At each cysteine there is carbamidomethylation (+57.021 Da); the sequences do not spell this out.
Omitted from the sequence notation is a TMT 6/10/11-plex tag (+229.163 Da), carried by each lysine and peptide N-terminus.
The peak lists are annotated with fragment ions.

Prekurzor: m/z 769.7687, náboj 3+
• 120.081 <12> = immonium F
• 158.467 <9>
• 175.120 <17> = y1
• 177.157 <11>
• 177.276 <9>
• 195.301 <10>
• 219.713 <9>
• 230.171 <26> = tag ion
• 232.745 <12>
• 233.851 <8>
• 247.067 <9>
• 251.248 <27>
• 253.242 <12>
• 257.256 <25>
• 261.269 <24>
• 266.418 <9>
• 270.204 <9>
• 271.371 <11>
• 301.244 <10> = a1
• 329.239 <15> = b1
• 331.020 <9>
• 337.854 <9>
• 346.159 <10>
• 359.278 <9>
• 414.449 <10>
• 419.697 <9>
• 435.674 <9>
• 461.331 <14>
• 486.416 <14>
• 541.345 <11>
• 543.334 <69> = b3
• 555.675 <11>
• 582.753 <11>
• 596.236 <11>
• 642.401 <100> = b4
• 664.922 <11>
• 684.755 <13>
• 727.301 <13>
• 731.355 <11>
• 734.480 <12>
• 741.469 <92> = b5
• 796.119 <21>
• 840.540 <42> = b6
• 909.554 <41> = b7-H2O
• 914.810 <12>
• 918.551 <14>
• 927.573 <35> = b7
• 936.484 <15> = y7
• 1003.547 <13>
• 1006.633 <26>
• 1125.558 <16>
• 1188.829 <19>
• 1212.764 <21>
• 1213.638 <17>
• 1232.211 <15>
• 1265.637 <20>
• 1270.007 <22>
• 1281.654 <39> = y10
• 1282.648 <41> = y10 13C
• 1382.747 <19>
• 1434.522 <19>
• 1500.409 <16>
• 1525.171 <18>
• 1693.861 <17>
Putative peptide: VVDVVVSVPTFFTDIERR (prob. 99%)
Formula: C103[13C]4H172N25[15N]O30; Calculated monoisotopic mass: 2306.2837 Da; Bond coverage: 9 of 17; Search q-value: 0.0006

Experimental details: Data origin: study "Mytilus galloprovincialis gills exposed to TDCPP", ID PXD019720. The sample was prepared from Mytilus galloprovincialis. Conditions of this sample: run type: fraction series; material: gills; mixed conditions: control, solvent control (acetone) and TDCPP 10 µg/L at 7 and 28 days; extract: high pH reversed-phase peptide fraction; fraction: fraction 7. The enzyme used for digestion was trypsin. The data come from LTQ Orbitrap Elite.